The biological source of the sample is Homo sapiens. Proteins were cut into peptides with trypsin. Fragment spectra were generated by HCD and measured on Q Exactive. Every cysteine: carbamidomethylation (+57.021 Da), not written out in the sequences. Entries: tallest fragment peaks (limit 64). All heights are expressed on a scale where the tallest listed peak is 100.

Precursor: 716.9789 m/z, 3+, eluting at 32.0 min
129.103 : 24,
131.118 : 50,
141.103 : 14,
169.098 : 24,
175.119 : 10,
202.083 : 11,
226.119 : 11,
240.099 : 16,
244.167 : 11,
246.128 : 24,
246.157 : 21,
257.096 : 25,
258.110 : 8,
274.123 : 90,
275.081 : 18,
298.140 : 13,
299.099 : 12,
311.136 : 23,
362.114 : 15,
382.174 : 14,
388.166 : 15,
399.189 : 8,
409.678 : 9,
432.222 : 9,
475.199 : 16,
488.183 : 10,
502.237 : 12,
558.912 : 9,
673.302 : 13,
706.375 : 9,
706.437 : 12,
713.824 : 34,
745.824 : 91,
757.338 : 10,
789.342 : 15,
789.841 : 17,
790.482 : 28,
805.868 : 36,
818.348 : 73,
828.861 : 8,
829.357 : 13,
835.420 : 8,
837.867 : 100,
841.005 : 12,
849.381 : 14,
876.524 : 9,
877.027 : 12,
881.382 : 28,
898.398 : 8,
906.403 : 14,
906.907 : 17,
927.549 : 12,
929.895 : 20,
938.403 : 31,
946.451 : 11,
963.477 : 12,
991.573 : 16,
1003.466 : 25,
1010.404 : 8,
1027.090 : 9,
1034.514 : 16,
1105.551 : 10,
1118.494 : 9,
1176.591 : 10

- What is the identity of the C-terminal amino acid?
  It is arginine (R).

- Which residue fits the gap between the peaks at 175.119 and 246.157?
  Observed 71.038, residue mass 71.037, matched to alanine (A).

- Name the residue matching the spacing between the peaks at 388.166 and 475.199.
  Gap 87.033: serine (S), residue mass 87.032.

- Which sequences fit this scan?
  LCNSPSPQM(ox)N(deam)GKPCEGEAR - 98%

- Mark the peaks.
  175.119 -> y1, 202.083 -> NS internal, 226.119 -> PQ internal, 240.099 -> GEA-18 internal, 246.128 -> a2, 246.157 -> y2, 258.110 -> GEA internal, 274.123 -> b2, 275.081 -> CN internal, 362.114 -> CNS internal, 388.166 -> b3, 409.678 -> y7^2+, 432.222 -> y4, 475.199 -> b4, 488.183 -> PQM(ox)N(deam) internal, 502.237 -> y9^2+, 673.302 -> PQM(ox)N(deam)GK internal, 713.824 -> y13-64^2+, 745.824 -> y13^2+, 757.338 -> y14-64^2+, 789.342 -> y14^2+, 789.841 -> y14^2+ isotope, 805.868 -> y15-64^2+, 818.348 -> y7, 828.861 -> y15-18^2+, 829.357 -> y15-17^2+, 837.867 -> y15^2+, 849.381 -> y16-64^2+, 881.382 -> y16^2+, 906.403 -> y17-64^2+, 906.907 -> y17-64^2+ isotope, 929.895 -> y17-17^2+, 938.403 -> y17^2+, 946.451 -> y8, 1003.466 -> y9, 1118.494 -> y10

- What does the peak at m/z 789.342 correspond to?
  The signal at m/z 789.342 corresponds to y14^2+, namely the last 14 residues (SPQMNGKPCEGEAR), charge 2+.

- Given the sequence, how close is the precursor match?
  Compared with the calculated m/z (716.9751), the error amounts to +5.3 ppm.